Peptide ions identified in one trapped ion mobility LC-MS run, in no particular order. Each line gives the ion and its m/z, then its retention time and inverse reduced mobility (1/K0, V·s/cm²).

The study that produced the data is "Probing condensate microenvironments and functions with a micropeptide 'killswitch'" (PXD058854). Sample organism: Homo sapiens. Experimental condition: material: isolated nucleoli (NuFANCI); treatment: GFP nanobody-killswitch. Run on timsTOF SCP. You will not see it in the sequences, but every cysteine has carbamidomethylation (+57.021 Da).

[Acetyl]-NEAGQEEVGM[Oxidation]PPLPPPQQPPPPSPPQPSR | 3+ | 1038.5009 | 26.4 min | 1.103
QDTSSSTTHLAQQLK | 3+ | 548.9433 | 19.2 min | 0.865
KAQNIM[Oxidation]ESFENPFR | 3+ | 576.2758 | 34.6 min | 0.819
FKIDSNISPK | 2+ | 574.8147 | 24.4 min | 0.908
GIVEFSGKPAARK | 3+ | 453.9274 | 18.0 min | 0.745
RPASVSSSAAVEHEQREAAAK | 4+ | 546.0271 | 12.2 min | 0.817
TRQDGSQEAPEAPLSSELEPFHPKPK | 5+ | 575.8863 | 32.5 min | 0.832
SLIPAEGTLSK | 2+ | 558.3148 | 31.3 min | 0.870
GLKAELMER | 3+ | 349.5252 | 21.5 min | 0.685
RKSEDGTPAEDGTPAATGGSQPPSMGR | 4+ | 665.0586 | 16.7 min | 0.874
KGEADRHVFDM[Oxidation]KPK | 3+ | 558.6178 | 11.4 min | 0.776
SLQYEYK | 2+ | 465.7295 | 18.1 min | 0.797
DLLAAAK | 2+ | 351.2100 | 22.7 min | 0.693
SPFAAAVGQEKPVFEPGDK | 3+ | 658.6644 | 34.8 min | 0.897
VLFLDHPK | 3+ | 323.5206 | 27.8 min | 0.660
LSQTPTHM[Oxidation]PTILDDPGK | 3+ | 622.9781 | 33.6 min | 0.870
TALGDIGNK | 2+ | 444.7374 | 18.8 min | 0.762
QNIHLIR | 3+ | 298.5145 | 18.7 min | 0.659
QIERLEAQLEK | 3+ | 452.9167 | 25.2 min | 0.765
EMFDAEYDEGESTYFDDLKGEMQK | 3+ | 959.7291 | 44.8 min | 0.995
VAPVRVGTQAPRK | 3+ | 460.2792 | 13.4 min | 0.764
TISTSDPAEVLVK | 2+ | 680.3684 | 34.4 min | 0.962
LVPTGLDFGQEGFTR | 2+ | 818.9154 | 43.7 min | 1.049
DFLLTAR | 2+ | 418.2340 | 34.5 min | 0.790
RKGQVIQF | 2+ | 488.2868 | 23.6 min | 0.807